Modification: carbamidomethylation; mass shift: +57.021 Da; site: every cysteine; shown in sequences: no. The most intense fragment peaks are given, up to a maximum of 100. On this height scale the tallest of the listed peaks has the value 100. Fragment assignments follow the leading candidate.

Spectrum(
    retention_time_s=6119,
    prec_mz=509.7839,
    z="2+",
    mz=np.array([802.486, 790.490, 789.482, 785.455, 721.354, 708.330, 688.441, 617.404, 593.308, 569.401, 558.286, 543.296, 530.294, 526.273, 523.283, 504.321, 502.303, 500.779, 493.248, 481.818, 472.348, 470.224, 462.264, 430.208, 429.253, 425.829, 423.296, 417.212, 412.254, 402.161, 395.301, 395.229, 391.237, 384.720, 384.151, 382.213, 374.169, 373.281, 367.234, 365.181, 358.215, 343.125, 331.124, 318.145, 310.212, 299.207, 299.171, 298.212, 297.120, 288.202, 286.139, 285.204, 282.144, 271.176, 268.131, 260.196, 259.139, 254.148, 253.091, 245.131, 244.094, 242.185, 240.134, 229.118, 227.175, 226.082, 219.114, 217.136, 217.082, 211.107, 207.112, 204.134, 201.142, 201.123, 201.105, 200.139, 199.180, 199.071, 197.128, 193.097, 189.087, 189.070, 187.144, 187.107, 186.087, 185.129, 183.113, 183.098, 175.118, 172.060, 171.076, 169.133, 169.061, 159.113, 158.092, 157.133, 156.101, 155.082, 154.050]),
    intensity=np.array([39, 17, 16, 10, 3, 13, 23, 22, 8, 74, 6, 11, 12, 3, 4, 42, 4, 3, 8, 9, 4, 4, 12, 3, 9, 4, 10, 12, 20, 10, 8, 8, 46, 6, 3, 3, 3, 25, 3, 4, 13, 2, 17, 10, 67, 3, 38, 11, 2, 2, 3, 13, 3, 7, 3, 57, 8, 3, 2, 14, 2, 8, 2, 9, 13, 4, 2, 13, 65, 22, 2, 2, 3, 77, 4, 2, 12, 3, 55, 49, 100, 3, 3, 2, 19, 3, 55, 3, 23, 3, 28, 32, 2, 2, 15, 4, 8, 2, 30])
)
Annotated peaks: y2 +LK (260.196), y3 +M (391.237), y4 +I (504.321), y5 +I (617.404), y6 +A (688.441), y7 +N (802.486), b2 +SE (217.082), b3 +N (331.124), b4 +A (402.161), y2-H2O (242.185), y7-NH3 (785.455), b2-H2O (199.071), b4-H2O (384.151), a2 (189.087), a4 (374.169), parent-H2O++ (500.779), AII internal (298.212), NAI internal (299.171), IIM internal (358.215), NAII internal (412.254), AIIM internal (429.253)
Candidate peptides:
1. SENAIIMLK (0.99)
Formula: C44H79N11O14S; Monoisotopic mass: 1017.5529 Da; Error: +0.4 ppm; Share of listed intensity explained: 36%; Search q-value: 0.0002; Protein: LPS-assembly protein LptD (lptD, Q9I5U2); Species: Pseudomonas aeruginosa; Neutral mass: 1017.553 Da
Likely interfering peptide: EVGYPVIIK (2+, m/z 509.30): b2 (229.118), b3 (286.139), y3 (373.281), y4 (472.348), y5 (569.401), y7 (789.482)

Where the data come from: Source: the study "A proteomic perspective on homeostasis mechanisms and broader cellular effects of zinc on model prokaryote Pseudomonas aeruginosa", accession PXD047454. Source organism: Pseudomonas aeruginosa PAO1. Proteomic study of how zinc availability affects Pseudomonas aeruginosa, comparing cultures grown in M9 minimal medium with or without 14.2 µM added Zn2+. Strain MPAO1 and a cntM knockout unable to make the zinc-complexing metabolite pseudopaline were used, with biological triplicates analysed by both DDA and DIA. Experimental condition: material: cells; medium: M9 minimal medium; time: 16 h (mid-log phase). The digest was prepared with trypsin. Mass spectrometer: Q Exactive.